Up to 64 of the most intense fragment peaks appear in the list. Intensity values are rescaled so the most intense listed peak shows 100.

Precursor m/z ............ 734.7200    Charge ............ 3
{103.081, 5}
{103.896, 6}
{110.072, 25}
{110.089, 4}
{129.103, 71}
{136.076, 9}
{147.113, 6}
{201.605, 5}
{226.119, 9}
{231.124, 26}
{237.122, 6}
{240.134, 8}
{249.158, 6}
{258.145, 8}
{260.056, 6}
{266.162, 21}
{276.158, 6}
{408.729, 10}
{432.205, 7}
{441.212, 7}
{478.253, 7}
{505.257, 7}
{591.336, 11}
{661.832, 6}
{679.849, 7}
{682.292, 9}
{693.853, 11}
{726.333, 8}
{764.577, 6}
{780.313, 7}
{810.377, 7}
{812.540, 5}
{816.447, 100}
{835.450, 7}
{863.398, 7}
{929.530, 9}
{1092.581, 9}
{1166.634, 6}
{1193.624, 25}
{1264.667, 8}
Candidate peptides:
#1 KHGTEEQKATYLPQLTTEK, 99%
Modified residues: none
Elemental formula: C96H156N26O33
Calculated monoisotopic mass: 2201.1328 Da
Error: +2.4 ppm
Matched intensity: 70%
Bond coverage: 11 of 18
Protein's organism: Homo sapiens
Residues the ladder does not order: K1-H2, G3-Q7, P13-Q14
Peak assignments: 816.447 [y7], 129.103 [y1-H2O], 1193.624 [y10], 110.072 [immonium H], 266.162 [b2], 591.336 [y5], 693.853 [b12^2], 408.729 [y7^2], 929.530 [y8], 226.119 [internal PQ], 1092.581 [y9], 136.076 [immonium Y], 258.145 [y2-H2O], 1264.667 [y11], 478.253 [y4], 810.377 [b7], 505.257 [b9^2], 276.158 [y2], 147.113 [y1]

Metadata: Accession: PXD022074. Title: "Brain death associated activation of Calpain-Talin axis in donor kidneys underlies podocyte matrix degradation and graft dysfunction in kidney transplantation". Taxonomy: Homo sapiens. Recorded for this sample: run type: fraction series; material: kidney cortex biopsy, pooled; fraction: gel slice 15. Peptides were generated by digestion with trypsin. Instrument for these spectra: Q Exactive HF.